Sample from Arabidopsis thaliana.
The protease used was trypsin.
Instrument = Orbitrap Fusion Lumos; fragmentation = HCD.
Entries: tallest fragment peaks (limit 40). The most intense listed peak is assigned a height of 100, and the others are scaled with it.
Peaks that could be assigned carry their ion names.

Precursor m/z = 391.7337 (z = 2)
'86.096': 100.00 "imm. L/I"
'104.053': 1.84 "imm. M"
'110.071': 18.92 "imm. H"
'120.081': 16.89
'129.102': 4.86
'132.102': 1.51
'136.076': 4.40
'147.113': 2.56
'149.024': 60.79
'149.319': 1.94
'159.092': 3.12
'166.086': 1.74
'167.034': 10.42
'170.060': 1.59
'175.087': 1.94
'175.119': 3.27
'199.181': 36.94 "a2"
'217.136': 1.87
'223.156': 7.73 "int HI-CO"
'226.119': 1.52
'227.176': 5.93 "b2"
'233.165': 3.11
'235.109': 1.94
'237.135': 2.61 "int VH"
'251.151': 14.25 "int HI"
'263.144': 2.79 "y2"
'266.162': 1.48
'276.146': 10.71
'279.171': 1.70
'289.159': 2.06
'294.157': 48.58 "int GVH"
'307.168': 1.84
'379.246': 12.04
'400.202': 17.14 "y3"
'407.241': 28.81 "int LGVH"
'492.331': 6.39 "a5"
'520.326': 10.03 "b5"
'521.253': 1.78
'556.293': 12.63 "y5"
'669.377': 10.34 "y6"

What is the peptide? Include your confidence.
ILGVHIM
ID confidence: probable

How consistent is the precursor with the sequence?
Using the theoretical m/z of 391.7333, one obtains an error of +1.0 ppm.

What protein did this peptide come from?
Dihydrolipoyl dehydrogenase 1, mitochondrial (LPD1, Q9M5K3), residues 449 to 455; it is shared, with other genes numbering 5.

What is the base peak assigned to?
Assignment for m/z 86.096: imm. L/I, i.e. the immonium ion of leucine or isoleucine.